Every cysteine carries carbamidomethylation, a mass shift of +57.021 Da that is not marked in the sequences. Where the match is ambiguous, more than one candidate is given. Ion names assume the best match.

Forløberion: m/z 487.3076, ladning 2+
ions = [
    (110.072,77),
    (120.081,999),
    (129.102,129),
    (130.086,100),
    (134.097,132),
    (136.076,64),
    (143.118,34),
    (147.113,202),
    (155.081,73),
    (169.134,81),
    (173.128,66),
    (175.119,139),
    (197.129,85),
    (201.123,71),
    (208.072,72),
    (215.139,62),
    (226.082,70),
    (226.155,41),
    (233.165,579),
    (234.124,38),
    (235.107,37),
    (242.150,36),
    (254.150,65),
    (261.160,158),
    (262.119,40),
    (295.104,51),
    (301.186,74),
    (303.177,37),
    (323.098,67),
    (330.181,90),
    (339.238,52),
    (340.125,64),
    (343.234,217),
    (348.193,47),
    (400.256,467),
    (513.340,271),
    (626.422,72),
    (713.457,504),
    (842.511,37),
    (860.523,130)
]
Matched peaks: y1 +K (147.113), y3 +PV (343.234), y4 +G (400.256), y5 +I (513.340), y6 +I (626.422), y7 +S (713.457), y8 +F (860.523), b2 +LF (261.160), b3 +S (348.193), y1-H2O (129.102), y1-NH3 (130.086), y8-H2O (842.511), b3-H2O (330.181), a2 (233.165), GP internal (155.081), PV-CO internal (169.134), SI-CO internal (173.128), PV internal (197.129), SI internal (201.123), FS internal (235.107), GPV internal (254.150), Imm-F (120.081)
Hits: {"LFSIIGPVK": "99%"}
Modifications: none | Monoisotopic mass: 972.6008 Da | Precursor error: -0.2 ppm | Backbone bonds with an ion: 7 of 8 | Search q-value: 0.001 | Order taken from the database: P7-V8

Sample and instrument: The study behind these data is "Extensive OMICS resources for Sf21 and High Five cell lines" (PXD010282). Species listed for the study: Spodoptera frugiperda and Trichoplusia ni. The sample: strain: Sf21; material: cells; extract: tryptic peptides, high pH reversed-phase prefractionated; method: MaxQuant Andromeda peak list, HCD FTMS. Cleavage enzyme: trypsin. Fragment m/z values are singly charged equivalents where a charge could be assigned, and as recorded otherwise.